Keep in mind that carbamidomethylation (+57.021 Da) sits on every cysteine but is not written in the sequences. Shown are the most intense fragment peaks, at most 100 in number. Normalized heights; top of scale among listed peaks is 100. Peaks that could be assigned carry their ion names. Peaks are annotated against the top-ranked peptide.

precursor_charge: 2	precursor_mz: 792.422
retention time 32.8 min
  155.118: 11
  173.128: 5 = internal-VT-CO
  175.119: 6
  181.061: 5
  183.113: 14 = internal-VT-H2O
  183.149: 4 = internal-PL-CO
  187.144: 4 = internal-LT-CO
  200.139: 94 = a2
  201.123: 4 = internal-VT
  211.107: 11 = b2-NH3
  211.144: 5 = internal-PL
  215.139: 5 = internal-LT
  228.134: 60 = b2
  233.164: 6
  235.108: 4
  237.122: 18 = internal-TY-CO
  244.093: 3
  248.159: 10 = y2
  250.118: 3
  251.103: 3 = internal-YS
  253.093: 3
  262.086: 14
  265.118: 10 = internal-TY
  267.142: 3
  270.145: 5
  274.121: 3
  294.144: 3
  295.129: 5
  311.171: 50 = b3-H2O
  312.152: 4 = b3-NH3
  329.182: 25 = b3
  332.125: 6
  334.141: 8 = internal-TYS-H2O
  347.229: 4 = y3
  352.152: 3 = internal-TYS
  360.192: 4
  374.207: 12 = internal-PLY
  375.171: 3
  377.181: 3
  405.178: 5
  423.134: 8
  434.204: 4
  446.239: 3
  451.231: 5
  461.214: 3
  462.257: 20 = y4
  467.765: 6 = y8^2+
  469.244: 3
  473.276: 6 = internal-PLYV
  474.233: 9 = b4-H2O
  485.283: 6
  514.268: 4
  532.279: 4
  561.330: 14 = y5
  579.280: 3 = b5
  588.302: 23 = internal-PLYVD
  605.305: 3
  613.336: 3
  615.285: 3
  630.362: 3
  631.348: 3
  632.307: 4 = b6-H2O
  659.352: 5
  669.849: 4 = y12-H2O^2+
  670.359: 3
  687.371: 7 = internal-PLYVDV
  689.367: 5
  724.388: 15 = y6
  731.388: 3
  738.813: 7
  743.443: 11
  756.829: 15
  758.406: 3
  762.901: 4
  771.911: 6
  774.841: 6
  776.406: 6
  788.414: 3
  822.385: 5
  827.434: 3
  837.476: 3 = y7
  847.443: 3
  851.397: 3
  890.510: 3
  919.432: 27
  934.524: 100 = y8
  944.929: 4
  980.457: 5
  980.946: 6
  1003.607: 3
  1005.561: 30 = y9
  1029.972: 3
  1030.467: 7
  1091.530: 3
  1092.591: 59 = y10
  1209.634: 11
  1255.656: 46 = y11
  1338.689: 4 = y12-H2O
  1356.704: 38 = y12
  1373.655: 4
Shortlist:
1. NLTYSAPLYVDVTK - near certain
Mods: none
Calculated monoisotopic mass: 1582.8243 Da
Intensity explained: 70%
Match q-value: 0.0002

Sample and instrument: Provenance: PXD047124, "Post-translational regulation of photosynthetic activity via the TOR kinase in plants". The specimen is from Nicotiana benthamiana. The sample: material: leaf. The digesting enzyme was trypsin. Instrument used: Q Exactive. Fragmentation used: HCD.